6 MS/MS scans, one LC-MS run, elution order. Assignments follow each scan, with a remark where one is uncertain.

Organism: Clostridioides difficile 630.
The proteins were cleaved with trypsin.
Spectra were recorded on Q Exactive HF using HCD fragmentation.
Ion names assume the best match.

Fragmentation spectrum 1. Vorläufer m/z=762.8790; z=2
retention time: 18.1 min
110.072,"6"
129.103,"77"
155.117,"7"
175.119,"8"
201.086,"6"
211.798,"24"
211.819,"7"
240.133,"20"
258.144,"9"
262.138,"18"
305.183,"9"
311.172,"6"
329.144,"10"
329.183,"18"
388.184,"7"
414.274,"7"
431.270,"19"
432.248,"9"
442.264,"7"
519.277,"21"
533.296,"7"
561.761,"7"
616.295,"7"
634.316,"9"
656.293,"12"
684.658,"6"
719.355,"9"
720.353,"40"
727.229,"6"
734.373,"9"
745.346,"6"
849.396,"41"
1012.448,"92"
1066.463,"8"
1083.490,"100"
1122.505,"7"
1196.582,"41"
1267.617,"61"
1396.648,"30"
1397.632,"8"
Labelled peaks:
EA internal	201.086
b2-18	240.133
b2	258.144
b3-18	311.172
b3	329.183
a4	414.274
y3	431.270
b4	442.264
y10(2+)	634.316
y5	720.353
y6	849.396
y7	1012.448
y8-17	1066.463
y8	1083.490
y9	1196.582
y10	1267.617
y11	1396.648
Best candidate: KEALAYEC[Carbamidomethyl]EARK[Carbamidomethyl]
Match confidence: low
Close rivals: KEALAYEC[Carbamidomethyl]E[Carbamidomethyl]ARK (very low)
The peaks do not settle the modification site.
Neutral mass: 1523.743 Da

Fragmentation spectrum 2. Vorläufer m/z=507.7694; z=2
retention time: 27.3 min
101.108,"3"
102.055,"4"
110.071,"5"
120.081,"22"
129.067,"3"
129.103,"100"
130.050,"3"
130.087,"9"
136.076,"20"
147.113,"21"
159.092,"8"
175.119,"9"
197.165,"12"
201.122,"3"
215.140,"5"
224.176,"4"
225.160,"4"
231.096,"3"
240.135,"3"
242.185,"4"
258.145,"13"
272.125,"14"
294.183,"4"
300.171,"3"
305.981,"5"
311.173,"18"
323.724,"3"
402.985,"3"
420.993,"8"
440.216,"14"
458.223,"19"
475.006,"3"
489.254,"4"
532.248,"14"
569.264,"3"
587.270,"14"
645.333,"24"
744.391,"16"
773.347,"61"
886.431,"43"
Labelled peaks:
a1	101.108
Imm-E	102.055
y1-18	129.103
y1-17	130.087
y1	147.113
Imm-W	159.092
b2-18	224.176
b2-17	225.160
y2-18	240.135
b2	242.185
y2	258.145
LW internal	300.171
y3-18	311.173
y4-18	440.216
y4	458.223
y5	587.270
y6	773.347
y7	886.431
Best candidate: KLWEEAE[Dehydrated]K
Match confidence: high
Theoretical neutral mass: 1013.5182 Da | Intensity explained: 65% | Protein: Uncharacterized protein (CD630_15810, Q186D6) | Neutral mass: 1013.524 Da

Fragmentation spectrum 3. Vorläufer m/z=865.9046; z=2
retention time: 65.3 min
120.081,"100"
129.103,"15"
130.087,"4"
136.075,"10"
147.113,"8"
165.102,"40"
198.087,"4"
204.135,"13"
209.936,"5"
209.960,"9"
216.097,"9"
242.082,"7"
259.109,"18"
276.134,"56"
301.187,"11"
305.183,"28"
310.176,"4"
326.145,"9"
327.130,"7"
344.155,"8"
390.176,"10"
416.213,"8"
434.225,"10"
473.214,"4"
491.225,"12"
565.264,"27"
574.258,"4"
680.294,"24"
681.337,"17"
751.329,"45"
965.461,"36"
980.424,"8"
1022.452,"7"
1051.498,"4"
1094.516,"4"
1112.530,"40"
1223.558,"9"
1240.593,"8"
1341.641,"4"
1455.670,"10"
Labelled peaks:
Imm-F	120.081
y1-18	129.103
y1-17	130.087
y1	147.113
NT-18 internal	198.087
NT internal	216.097
b2-17	259.109
b2	276.134
QNT-18 internal	326.145
QNT internal	344.155
b3	390.176
y3-18	416.213
y3	434.225
b4-18	473.214
b4	491.225
y4	565.264
y5	680.294
y6	751.329
y8	965.461
y9-18	1094.516
y9	1112.530
y10-17	1223.558
y10	1240.593
y11	1341.641
y12	1455.670
Best candidate: FQNTQFTIADME[Carbamidomethyl]TK
Match confidence: very low
Close rivals: FQNTQFTIADMETK[Carbamidomethyl] (very low)
The peaks do not settle the modification site.
Neutral mass: 1729.795 Da

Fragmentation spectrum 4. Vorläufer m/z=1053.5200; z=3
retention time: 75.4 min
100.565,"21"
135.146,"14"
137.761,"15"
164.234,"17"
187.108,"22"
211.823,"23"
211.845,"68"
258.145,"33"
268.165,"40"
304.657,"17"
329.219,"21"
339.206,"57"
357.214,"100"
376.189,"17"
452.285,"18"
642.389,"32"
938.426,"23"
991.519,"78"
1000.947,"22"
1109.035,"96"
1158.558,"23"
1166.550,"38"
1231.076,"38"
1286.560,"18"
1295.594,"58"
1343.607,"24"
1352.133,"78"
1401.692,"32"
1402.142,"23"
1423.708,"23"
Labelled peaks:
b2	187.108
y2-18	258.145
b3-18	268.165
a4	329.219
b4-18	339.206
b4	357.214
y5	642.389
y8	991.519
y19(2+)	1109.035
y20(2+)	1166.550
y21(2+)	1231.076
y22(2+)	1295.594
y23(2+)	1352.133
y12	1423.708
Best candidate: VSVAVLEEN[Deamidated]GRSAMQYTTTEGYEPLREK
Match confidence: high
Theoretical neutral mass: 3157.5238 Da | Intensity explained: 66% | Protein: Aminotransferase (CD630_36640, Q181R8) | Neutral mass: 3157.538 Da

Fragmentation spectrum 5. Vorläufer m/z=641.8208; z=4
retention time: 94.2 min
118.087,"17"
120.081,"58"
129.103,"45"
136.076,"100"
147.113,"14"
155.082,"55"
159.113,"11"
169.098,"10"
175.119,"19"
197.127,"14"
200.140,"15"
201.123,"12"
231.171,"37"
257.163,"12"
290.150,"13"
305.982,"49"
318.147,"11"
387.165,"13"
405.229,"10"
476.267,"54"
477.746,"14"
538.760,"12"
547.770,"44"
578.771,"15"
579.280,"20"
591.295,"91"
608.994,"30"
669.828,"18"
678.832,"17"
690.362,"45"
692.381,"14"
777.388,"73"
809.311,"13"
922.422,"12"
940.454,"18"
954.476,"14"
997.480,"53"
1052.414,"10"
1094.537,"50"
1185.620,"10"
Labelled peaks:
Imm-F	120.081
Imm-Y	136.076
PG internal	155.082
y1	175.119
LS internal	201.123
y2-17	257.163
b5(2+)	290.150
PGY internal	318.147
y3	405.229
y4	476.267
b8(2+)	477.746
y10-18(2+)	538.760
y10(2+)	547.770
b10(2+)	578.771
y5	591.295
b12-18(2+)	669.828
b12(2+)	678.832
y6	690.362
b6	692.381
y7	777.388
y8	940.454
b8	954.476
y9	997.480
y10	1094.537
Best candidate: KHQANLFDSDLSLPGYSVDAMVR at M+1
Match confidence: very high
Theoretical neutral mass: 2562.2537 Da | Intensity explained: 72% | Protein: Peroxiredoxin (cotE, Q18BV5) | Neutral mass: 2563.254 Da (M+1 peak)

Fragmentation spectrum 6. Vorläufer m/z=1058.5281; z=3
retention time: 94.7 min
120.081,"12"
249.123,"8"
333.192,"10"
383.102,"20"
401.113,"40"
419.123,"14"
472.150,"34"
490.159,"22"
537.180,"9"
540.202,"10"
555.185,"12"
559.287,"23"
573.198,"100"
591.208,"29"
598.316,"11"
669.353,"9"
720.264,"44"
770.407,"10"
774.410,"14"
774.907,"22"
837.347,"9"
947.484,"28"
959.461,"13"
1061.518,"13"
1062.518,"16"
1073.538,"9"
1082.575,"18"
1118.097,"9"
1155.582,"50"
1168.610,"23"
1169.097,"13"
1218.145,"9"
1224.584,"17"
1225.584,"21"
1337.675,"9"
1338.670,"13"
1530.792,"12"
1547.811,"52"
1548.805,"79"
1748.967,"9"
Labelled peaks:
Imm-F	120.081
y13(2+)	774.907
y8	947.484
y9	1062.518
y20(2+)	1082.575
y21(2+)	1118.097
y22(2+)	1168.610
y23(2+)	1218.145
y10	1225.584
y11	1338.670
y13-18	1530.792
y13	1548.805
Best candidate: C[Carbamidomethyl]ASTATFVTAGSSLASLPILYN[Deamidated]GTEEQKQK
Match confidence: high
Theoretical neutral mass: 3172.5598 Da | Intensity explained: 30% | Protein: Acyl-CoA dehydrogenase, short-chain specific (acdB, Q188I5) | Neutral mass: 3172.562 Da